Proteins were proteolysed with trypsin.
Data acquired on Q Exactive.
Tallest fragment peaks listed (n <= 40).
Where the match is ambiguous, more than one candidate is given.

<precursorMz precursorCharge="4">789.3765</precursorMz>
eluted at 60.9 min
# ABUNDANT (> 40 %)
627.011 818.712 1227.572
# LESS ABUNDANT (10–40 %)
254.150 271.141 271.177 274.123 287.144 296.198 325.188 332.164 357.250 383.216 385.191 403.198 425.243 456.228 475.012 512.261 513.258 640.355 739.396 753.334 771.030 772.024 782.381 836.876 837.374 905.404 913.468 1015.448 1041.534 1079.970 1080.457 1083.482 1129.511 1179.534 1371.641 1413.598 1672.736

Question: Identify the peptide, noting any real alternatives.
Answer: SIMAAAGVPVVEGYHGEDQSDQC(+57.02)LKEHAR
Confidence: 0.99

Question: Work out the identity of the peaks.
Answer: 254.150 = internal GVP; 271.141 = internal AAAG; 274.123 = internal C(+57.02)L; 296.198 = internal VPV; 325.188 = internal AGVP; 332.164 = b3; 383.216 = y3; 385.191 = b4-H2O; 403.198 = b4; 425.243 = internal PVVE; 456.228 = b5-H2O; 512.261 = y4; 640.355 = y5; 753.334 = y19^3+; 818.712 = y21^3+; 836.876 = y14^2+; 837.374 = y14^2+ isotope; 905.404 = y15^2+; 913.468 = y7; 1015.448 = y17^2+; 1041.534 = y8; 1079.970 = y18^2+; 1129.511 = y19^2+; 1227.572 = y21^2+; 1371.641 = y11; 1672.736 = y14

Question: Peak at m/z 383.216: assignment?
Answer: m/z 383.216 is labelled y3, which refers to the last 3 residues (HAR), charge 1+.